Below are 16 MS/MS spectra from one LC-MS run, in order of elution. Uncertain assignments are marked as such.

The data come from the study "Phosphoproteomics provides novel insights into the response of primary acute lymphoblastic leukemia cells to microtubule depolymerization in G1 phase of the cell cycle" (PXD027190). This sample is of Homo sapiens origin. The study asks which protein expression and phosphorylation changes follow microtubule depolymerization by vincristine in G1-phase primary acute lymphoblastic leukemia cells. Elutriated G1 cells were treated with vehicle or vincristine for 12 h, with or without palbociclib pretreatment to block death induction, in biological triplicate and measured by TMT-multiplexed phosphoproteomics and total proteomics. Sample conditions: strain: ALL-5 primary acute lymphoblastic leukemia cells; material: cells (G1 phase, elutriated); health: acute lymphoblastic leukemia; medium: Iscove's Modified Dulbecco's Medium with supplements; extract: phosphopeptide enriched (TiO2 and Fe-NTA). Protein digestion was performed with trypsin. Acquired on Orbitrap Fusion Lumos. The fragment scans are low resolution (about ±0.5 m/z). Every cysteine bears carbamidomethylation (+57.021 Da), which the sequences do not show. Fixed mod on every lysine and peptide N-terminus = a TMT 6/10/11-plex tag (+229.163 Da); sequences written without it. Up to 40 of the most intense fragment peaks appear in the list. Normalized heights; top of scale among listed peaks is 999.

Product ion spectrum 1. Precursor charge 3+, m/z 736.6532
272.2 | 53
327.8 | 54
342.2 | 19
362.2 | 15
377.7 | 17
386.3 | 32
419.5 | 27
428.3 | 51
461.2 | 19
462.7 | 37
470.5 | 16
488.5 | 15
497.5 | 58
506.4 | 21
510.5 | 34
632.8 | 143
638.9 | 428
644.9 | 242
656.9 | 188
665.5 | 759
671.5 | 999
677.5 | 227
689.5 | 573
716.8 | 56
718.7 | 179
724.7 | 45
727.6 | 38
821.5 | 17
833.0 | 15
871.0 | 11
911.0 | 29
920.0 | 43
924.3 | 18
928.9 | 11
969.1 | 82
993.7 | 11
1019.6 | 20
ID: RPAEAT(ph)SS(ph)PTS(ph)PERPR [possible]; RPAEATS(ph)S(ph)PTS(ph)PERPR [unlikely]; RPAEATSS(ph)PT(ph)S(ph)PERPR [unlikely]
The site of the modification is ambiguous.
Marked peaks, assuming the first: {"y2": 272.2, "y5²⁺": 327.8, "b1": 386.3, "y3": 428.3, "b7-H3PO4²⁺": 462.7, "y8²⁺": 510.5, "b4-H2O": 665.5, "y11-H2O²⁺": 718.7, "b14-H3PO4²⁺": 920.0, "b14²⁺": 969.1, "y8": 1019.6}

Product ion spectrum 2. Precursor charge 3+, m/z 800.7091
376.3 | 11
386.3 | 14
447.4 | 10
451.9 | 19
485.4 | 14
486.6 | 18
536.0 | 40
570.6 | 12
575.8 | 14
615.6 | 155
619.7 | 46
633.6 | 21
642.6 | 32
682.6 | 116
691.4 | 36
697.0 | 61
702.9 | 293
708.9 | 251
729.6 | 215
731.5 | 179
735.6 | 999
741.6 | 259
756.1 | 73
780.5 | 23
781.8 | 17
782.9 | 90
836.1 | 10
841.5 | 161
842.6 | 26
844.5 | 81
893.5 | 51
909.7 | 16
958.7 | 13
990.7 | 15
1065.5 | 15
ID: RVSSSRS(ph)VS(ph)GS(ph)PEPAAK [unlikely]; RVS(ph)SS(ph)RSVSGS(ph)PEPAAK [unlikely]; RVS(ph)S(ph)SRSVSGS(ph)PEPAAK [unlikely]; RVS(ph)SSRSVS(ph)GS(ph)PEPAAK [unlikely]
The site of the modification is ambiguous.
Marked peaks, assuming the first: {"b8-H3PO4²⁺": 536.0, "y4": 615.6, "b10²⁺": 697.0, "b11-H3PO4²⁺": 731.5, "y6": 841.5, "y6 13C": 842.6, "b13-H3PO4²⁺": 844.5, "y8": 1065.5}

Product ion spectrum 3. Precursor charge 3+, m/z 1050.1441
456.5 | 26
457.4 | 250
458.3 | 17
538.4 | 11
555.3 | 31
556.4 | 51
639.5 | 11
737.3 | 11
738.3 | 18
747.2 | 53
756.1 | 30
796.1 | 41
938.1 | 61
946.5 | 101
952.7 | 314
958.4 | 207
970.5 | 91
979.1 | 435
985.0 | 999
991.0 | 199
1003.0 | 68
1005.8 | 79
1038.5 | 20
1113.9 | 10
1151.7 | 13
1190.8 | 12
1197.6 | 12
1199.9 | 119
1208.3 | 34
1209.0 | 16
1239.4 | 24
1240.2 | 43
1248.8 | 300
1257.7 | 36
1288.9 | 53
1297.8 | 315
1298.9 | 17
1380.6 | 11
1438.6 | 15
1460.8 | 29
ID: SGT(ph)PPRQGSITS(ph)PQANEQSVT(ph)PQRR [unlikely]; SGT(ph)PPRQGS(ph)ITSPQANEQSVT(ph)PQRR [unlikely]; S(ph)GTPPRQGSITS(ph)PQANEQSVT(ph)PQRR [unlikely]; S(ph)GTPPRQGS(ph)ITSPQANEQSVT(ph)PQRR [unlikely]
The site of the modification is ambiguous.
Marked peaks, assuming the first: {"b3-H3PO4": 457.4, "b3-H3PO4 13C": 458.3, "b3": 555.3, "y4": 556.4, "y13²⁺": 796.1, "b16²⁺": 985.0, "y21-H2O²⁺": 1240.2, "y22-H3PO4²⁺ or y21²⁺": 1248.8, "y22²⁺": 1297.8, "b12-H3PO4": 1460.8}

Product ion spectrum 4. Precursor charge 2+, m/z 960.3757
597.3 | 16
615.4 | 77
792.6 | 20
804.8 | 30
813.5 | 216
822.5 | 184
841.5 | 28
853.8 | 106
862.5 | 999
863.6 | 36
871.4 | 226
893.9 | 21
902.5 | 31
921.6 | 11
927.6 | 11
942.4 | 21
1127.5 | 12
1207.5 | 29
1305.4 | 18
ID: S(ph)RS(ph)RS(ph)FDYNYR [possible]
Marked peaks: {"y4-H2O": 597.3, "y4": 615.4, "b7-H3PO4": 1207.5, "b7": 1305.4}

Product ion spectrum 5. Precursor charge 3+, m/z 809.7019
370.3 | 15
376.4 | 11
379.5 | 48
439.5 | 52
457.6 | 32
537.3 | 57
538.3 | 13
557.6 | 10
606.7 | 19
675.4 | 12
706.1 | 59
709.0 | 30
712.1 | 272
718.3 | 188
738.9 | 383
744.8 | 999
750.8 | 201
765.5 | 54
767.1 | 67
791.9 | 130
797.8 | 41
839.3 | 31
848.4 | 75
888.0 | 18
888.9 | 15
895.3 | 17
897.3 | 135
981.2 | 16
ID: S(ph)AS(ph)PYPSHSLSS(ph)PQRK [likely]; S(ph)AS(ph)PYPSHSLS(ph)SPQRK [unlikely]; S(ph)AS(ph)PYPSHS(ph)LSSPQRK [unlikely]
The site of the modification is ambiguous.
Marked peaks, assuming the first: {"b2-H3PO4": 370.3, "y4²⁺": 379.5, "y6-H3PO4²⁺": 457.6, "b3-H3PO4": 537.3, "b3-H3PO4 13C": 538.3, "b10²⁺": 709.0, "y10²⁺": 718.3, "y11²⁺": 767.1, "y13²⁺": 897.3}

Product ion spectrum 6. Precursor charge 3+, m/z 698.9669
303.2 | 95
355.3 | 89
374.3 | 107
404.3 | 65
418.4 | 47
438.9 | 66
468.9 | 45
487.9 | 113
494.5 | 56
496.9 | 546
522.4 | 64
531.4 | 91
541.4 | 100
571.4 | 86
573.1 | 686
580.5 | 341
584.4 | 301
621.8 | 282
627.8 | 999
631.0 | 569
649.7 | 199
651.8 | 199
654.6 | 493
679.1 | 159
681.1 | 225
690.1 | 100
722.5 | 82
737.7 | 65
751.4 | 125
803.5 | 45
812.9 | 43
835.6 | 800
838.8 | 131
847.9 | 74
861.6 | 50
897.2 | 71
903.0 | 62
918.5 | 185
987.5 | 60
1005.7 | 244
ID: QNS(ph)PVTS(ph)PGSS(ph)PLAQR [likely]; QNS(ph)PVT(ph)SPGSS(ph)PLAQR [unlikely]; QNS(ph)PVTSPGS(ph)S(ph)PLAQR [unlikely]
The site of the modification is ambiguous.
Marked peaks, assuming the first: {"y2": 303.2, "y3": 374.3, "b5²⁺": 418.4, "b6²⁺": 468.9, "y9-H2O²⁺": 487.9, "y9²⁺": 496.9, "y10-H3PO4²⁺": 531.4, "b3-H3PO4": 541.4, "y10-H2O²⁺": 571.4, "y10²⁺ or b9-H3PO4²⁺": 580.5, "y5": 584.4, "y11-H2O²⁺": 621.8, "y11²⁺": 631.0, "y6": 751.4, "y14-H2O²⁺": 803.5, "b5": 835.6, "b14-H3PO4²⁺": 847.9, "b13²⁺": 861.6, "b6-H2O": 918.5}

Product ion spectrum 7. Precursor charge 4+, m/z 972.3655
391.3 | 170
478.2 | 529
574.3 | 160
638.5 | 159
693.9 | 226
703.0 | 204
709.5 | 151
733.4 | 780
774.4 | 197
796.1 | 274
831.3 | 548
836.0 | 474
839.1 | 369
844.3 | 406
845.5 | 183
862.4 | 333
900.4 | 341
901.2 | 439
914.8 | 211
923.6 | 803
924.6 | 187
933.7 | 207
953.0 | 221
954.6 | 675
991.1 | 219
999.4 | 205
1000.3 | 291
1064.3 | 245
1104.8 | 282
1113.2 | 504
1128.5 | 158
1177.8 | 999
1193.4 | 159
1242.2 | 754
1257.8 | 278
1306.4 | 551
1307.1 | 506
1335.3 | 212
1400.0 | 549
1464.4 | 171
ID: IEKEDDS(ph)EGEES(ph)EEEEEGEEEGS(ph)ESESR [likely]; IEKEDDS(ph)EGEES(ph)EEEEEGEEEGSES(ph)ESR [unlikely]
The site of the modification is ambiguous.
Marked peaks, assuming the first: {"y3": 391.3, "y4": 478.2, "y11²⁺": 638.5, "b8-H3PO4²⁺": 693.9, "y12²⁺": 703.0, "y7-H3PO4": 733.4, "y6": 774.4, "y7": 831.3, "b10²⁺": 836.0, "y8-H3PO4": 862.4, "b11²⁺": 900.4, "b13-H3PO4²⁺": 999.4, "b14-H3PO4²⁺": 1064.3, "b14²⁺": 1113.2, "b15-H3PO4²⁺": 1128.5, "b15²⁺": 1177.8, "b16²⁺": 1242.2, "b17-H3PO4²⁺ or b7-H3PO4": 1257.8, "b17²⁺ or y12-H3PO4": 1306.4, "b18²⁺": 1335.3, "b19²⁺": 1400.0, "b20²⁺": 1464.4}

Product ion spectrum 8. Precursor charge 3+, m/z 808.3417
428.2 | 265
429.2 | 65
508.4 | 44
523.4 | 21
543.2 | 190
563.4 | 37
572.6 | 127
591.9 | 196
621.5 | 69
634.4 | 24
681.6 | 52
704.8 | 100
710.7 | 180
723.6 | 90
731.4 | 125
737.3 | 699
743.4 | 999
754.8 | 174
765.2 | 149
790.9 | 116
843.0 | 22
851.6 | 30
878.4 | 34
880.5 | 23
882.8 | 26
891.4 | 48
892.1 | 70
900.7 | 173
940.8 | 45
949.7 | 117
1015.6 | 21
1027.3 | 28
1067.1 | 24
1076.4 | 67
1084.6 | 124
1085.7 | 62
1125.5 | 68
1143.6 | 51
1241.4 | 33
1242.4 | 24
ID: AM(ox)VSPFHS(ph)PPS(ph)TPSS(ph)PGVR [possible]; AM(ox)VSPFHS(ph)PPST(ph)PSS(ph)PGVR [unlikely]; AM(ox)VSPFHS(ph)PPS(ph)TPS(ph)SPGVR [unlikely]; AM(ox)VSPFHS(ph)PPS(ph)T(ph)PSSPGVR [unlikely]
The site of the modification is ambiguous.
Marked peaks, assuming the first: {"y4": 428.2, "y4 13C": 429.2, "b7²⁺": 508.4, "b8-H3PO4²⁺": 543.2, "y10²⁺ or y11-H3PO4²⁺": 572.6, "y11²⁺": 621.5, "b4": 634.4, "y7-H3PO4": 681.6, "y12²⁺": 704.8, "b11-H3PO4²⁺": 723.6, "b5": 731.4, "b6": 878.4, "y8": 880.5, "b15-H3PO4²⁺": 949.7, "b7": 1015.6, "b18-H3PO4²⁺": 1076.4, "b8-H3PO4": 1084.6, "b8-H3PO4 13C": 1085.7, "y11-H3PO4": 1143.6, "y11": 1241.4, "y11 13C": 1242.4}

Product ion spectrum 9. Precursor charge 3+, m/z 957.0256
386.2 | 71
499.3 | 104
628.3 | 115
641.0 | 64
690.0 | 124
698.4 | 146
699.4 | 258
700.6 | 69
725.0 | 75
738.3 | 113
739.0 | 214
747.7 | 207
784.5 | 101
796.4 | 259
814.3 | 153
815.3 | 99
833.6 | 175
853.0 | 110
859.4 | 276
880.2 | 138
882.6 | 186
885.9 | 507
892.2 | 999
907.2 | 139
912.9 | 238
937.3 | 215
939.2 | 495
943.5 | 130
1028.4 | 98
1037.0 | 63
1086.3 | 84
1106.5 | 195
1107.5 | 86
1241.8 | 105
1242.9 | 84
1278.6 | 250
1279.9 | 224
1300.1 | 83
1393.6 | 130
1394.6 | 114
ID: GRS(ph)SES(ph)S(ph)CGVDGDYEDAELNPR [unlikely]; GRSS(ph)ES(ph)S(ph)CGVDGDYEDAELNPR [unlikely]; GRS(ph)S(ph)ESS(ph)CGVDGDYEDAELNPR [unlikely]; GRS(ph)S(ph)ES(ph)SCGVDGDYEDAELNPR [unlikely]
The site of the modification is ambiguous.
Marked peaks, assuming the first: {"y3": 386.2, "y4": 499.3, "y5": 628.3, "b10-H3PO4²⁺": 690.0, "y6": 699.4, "y6 13C": 700.6, "b10²⁺": 739.0, "b11²⁺ or y7-H2O": 796.4, "y7": 814.3, "y7 13C": 815.3, "b13-H3PO4²⁺": 833.6, "b13²⁺": 882.6, "y16²⁺": 939.2, "y8": 943.5, "b15²⁺": 1028.4, "b16-H3PO4²⁺": 1037.0, "b16²⁺": 1086.3, "y9": 1106.5, "y9 13C": 1107.5, "y11": 1278.6, "y12": 1393.6, "y12 13C": 1394.6}

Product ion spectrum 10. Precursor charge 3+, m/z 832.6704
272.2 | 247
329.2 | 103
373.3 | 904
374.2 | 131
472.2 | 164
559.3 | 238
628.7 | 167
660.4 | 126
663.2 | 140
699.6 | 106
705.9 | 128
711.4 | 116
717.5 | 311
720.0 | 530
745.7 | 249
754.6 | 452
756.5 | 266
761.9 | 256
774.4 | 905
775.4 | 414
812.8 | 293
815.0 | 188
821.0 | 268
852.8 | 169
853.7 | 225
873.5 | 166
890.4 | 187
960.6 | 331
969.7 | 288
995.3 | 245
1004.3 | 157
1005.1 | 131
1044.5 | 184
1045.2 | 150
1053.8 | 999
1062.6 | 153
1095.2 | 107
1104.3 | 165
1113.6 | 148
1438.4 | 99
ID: T(ph)S(ph)STCSNES(ph)LSVGGTSVTPR [unlikely]; T(ph)SS(ph)TCSNES(ph)LSVGGTSVTPR [unlikely]; T(ph)SSTCS(ph)NES(ph)LSVGGTSVTPR [unlikely]; T(ph)SST(ph)CSNES(ph)LSVGGTSVTPR [unlikely]
The site of the modification is ambiguous.
Marked peaks, assuming the first: {"y2": 272.2, "y3": 373.3, "y3 13C": 374.2, "y5": 559.3, "y6": 660.4, "y7": 717.5, "b10-H3PO4²⁺": 720.0, "y8-H2O": 756.5, "y8": 774.4, "y8 13C": 775.4, "b12-H2O²⁺": 852.8, "y9": 873.5, "b13²⁺": 890.4, "b15²⁺": 969.7, "b6-H2O": 995.3, "b17-H2O²⁺": 1053.8, "b17²⁺": 1062.6}

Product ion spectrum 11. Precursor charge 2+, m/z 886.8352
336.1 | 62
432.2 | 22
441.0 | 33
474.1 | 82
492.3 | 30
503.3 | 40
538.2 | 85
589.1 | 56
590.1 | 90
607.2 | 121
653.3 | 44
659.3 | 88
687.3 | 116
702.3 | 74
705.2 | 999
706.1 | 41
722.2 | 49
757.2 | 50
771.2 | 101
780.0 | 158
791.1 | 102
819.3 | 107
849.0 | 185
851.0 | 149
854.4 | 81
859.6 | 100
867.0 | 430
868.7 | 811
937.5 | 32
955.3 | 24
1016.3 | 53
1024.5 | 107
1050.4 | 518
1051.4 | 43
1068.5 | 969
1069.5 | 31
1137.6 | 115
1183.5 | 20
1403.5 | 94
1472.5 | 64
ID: SDASS(ph)PTIS(ph)PASS(ph)P [likely]; SDASS(ph)PTIS(ph)PAS(ph)SP [unlikely]
The site of the modification is ambiguous.
Marked peaks, assuming the first: {"b2": 432.2, "y4": 441.0, "b3": 503.3, "y5": 538.2, "b4": 590.1, "y6-H3PO4": 607.2, "b5-H3PO4": 659.3, "y6": 705.2, "y6 13C": 706.1, "b5": 757.2, "b6": 854.4, "b7": 955.3, "y9": 1016.3, "b8-H2O": 1050.4, "b8-H2O 13C": 1051.4, "b8": 1068.5, "b8 13C": 1069.5, "y10": 1183.5, "b11": 1403.5, "b12-H2O": 1472.5}

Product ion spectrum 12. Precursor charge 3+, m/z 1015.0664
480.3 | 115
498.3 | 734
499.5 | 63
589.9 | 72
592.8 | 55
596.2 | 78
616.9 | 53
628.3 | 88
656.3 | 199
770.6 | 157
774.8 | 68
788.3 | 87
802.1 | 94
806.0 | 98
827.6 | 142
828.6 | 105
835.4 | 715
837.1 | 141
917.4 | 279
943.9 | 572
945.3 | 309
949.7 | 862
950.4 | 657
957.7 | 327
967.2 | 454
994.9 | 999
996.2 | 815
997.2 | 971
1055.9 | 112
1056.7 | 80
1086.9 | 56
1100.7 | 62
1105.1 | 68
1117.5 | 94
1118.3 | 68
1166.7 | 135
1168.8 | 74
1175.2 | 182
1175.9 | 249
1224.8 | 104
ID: GQT(ph)PLTEGS(ph)EDLDGHS(ph)DPEESFAR [possible]; GQT(ph)PLT(ph)EGSEDLDGHS(ph)DPEESFAR [possible]
The site of the modification is ambiguous.
Marked peaks, assuming the first: {"y4": 480.3, "b3-H3PO4": 498.3, "b3": 596.2, "y11²⁺": 656.3, "y13²⁺": 770.6, "y7": 835.4, "y8": 950.4, "b17-H3PO4²⁺": 1055.9, "y9": 1117.5, "y9 13C": 1118.3, "b19-H3PO4²⁺": 1168.8, "y20²⁺": 1175.9, "y21²⁺": 1224.8}

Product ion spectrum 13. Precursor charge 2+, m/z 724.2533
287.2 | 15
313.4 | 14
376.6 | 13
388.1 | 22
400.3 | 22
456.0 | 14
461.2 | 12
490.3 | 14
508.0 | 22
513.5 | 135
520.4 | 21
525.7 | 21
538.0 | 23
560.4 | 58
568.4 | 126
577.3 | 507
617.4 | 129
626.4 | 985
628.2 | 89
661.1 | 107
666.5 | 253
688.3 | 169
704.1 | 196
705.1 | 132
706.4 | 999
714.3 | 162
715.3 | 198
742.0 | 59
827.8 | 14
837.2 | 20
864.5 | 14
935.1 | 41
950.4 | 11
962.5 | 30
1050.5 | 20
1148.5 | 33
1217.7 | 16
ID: GIIS(ph)S(ph)DGES(ph)N [probable]
Backbone bonds with an ion: 4 of 9
Order not shown by the fragments: G1-I2, S4-D6, G7-E8, S9-N10
Marked peaks: {"y4-H3PO4": 388.1, "b2": 400.3, "b3": 513.5, "p-H2O²⁺": 715.3, "y7-H3PO4": 837.2, "b6-H3PO4": 864.5, "y7": 935.1, "y8-H3PO4": 950.4, "b6": 962.5, "b8-H3PO4": 1050.5, "b8": 1148.5}

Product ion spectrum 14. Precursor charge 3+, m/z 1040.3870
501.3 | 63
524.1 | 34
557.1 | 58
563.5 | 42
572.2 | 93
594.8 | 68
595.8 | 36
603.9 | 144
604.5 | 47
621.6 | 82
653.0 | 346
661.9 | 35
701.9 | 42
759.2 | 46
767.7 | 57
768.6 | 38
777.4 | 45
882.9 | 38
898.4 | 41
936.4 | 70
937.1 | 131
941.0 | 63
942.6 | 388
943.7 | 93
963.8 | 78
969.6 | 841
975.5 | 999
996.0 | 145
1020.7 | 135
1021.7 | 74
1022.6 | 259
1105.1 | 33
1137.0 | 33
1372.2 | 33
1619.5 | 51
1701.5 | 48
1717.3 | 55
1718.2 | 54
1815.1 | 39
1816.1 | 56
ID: GVDFES(ph)S(ph)EDDDDDPFM(ox)NTSS(ph)LRR [unlikely]; GVDFES(ph)S(ph)EDDDDDPFM(ox)NTS(ph)SLRR [unlikely]; GVDFES(ph)S(ph)EDDDDDPFM(ox)NT(ph)SSLRR [unlikely]
The site of the modification is ambiguous.
Marked peaks, assuming the first: {"b3": 501.3, "b8-H3PO4²⁺": 572.2, "y15-H3PO4³⁺": 594.8, "y10-H3PO4²⁺": 603.9, "y15-H2O³⁺ or y15-NH3³⁺": 621.6, "y10²⁺": 653.0, "y12²⁺": 767.7, "b5": 777.4, "y14²⁺": 882.9, "y16-H2O²⁺": 996.0}

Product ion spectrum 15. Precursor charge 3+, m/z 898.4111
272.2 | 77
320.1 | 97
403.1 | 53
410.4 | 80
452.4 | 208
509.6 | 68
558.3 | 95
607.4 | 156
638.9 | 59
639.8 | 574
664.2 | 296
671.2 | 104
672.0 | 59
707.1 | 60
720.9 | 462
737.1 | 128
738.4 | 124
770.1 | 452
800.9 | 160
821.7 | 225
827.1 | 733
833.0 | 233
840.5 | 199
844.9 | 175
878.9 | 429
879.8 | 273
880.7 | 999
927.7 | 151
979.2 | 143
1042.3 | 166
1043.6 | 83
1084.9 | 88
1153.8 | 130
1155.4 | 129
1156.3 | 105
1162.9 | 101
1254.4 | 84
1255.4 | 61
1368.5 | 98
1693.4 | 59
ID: GRLT(ph)PS(ph)PDIIVLSDNEASS(ph)PR [likely]; GRLT(ph)PS(ph)PDIIVLSDNEAS(ph)SPR [unlikely]
The site of the modification is ambiguous.
Marked peaks, assuming the first: {"y2": 272.2, "b4-H3PO4²⁺": 320.1, "b6-H3PO4²⁺": 452.4, "b8-H3PO4²⁺": 558.3, "b8²⁺": 607.4, "b9²⁺": 664.2, "b10-H3PO4²⁺": 671.2, "b4": 737.1, "b11²⁺": 770.1, "y7": 840.5, "b14-H3PO4²⁺": 878.9, "b14²⁺": 927.7, "y17²⁺": 979.2, "y9": 1042.3, "b17²⁺": 1084.9, "y10": 1155.4, "y10 13C": 1156.3, "b19-H3PO4²⁺": 1162.9, "y11": 1254.4, "y11 13C": 1255.4}

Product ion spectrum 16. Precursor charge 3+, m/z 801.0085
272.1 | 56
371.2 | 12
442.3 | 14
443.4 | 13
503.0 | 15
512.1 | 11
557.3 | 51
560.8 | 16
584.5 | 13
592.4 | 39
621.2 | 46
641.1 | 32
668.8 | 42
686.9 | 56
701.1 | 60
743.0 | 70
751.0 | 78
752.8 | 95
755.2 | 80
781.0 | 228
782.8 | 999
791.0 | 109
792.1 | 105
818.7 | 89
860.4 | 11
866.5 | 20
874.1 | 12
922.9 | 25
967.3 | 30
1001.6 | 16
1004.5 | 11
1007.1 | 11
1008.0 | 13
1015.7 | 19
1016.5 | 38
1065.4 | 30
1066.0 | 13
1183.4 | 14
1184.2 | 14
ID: AGM(ox)SS(ph)NQS(ph)ISS(ph)PVLDAVPR [unlikely]; AGM(ox)S(ph)S(ph)NQSISS(ph)PVLDAVPR [unlikely]; AGM(ox)S(ph)SNQS(ph)ISS(ph)PVLDAVPR [unlikely]
The site of the modification is ambiguous.
Marked peaks, assuming the first: {"y2": 272.1, "y5": 557.3, "y12²⁺": 701.1, "b14²⁺": 922.9, "b16-H3PO4²⁺": 967.3}